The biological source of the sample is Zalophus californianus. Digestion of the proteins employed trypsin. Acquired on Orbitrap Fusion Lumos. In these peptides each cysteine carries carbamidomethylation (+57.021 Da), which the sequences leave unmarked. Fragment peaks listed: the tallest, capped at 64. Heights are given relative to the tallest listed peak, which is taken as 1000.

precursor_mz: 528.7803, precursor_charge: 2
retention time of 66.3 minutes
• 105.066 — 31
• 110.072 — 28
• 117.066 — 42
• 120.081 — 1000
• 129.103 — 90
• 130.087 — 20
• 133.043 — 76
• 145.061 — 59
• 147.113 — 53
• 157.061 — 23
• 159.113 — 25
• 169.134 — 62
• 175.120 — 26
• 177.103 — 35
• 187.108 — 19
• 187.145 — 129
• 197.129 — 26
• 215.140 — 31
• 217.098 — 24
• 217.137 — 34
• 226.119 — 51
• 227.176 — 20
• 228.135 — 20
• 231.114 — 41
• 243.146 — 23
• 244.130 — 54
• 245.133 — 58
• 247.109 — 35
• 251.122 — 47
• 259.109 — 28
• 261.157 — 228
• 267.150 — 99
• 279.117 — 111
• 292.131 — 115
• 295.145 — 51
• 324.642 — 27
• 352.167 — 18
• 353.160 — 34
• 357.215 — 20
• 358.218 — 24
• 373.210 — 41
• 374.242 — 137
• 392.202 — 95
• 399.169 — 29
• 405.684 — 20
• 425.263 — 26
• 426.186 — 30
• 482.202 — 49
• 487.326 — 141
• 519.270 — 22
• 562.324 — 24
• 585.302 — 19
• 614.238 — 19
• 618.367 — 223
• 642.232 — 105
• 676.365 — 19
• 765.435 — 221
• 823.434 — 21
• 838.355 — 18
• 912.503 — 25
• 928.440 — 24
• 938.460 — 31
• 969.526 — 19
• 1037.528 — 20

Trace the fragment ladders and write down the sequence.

For precursor m/z 528.7803 and charge 2+: neutral mass 1055.546 Da.

y series | from C-terminus | start H2O + H+ (19.018):
y1 147.113: +128.095 = K
y2 261.157: +114.044 = N
y3 374.242: +113.085 = L/I
y4 487.326: +113.084 = L/I
y5 618.367: +131.041 = M
y6 765.435: +147.068 = F
y7 912.503: +147.068 = F
y8 969.526: +57.023 = G
Subtracting the last y ion from MH+: 87.03 = S

With a proton (1.007) as the starting point, the b ladder from the N-terminus reads:
b2 145.061: +144.054 = a gap that may be G + S (this step gives no order)
b3 292.131: +147.070 = F

So the match is SGFFMLLNK, and its mass works out to 1055.547 Da. The ladders do not distinguish L from I.

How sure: secure
Peaks accounted for: 117.066 [a2], 120.081 [F immonium], 129.103 [y1-H2O], 130.087 [y1-NH3], 145.061 [b2], 147.113 [y1], 217.137 [internal ML-CO], 227.176 [internal LL], 228.135 [internal LN], 243.146 [y2-H2O], 244.130 [y2-NH3], 245.133 [internal ML], 251.122 [internal FM-CO], 261.157 [y2], 267.150 [internal FF-CO], 279.117 [internal FM], 292.131 [b3], 295.145 [internal FF], 352.167 [internal GFF], 357.215 [y3-NH3], 358.218 [internal MLL], 374.242 [y3], 392.202 [internal FML], 426.186 [internal FFM], 487.326 [y4], 618.367 [y5], 765.435 [y6], 912.503 [y7], 969.526 [y8]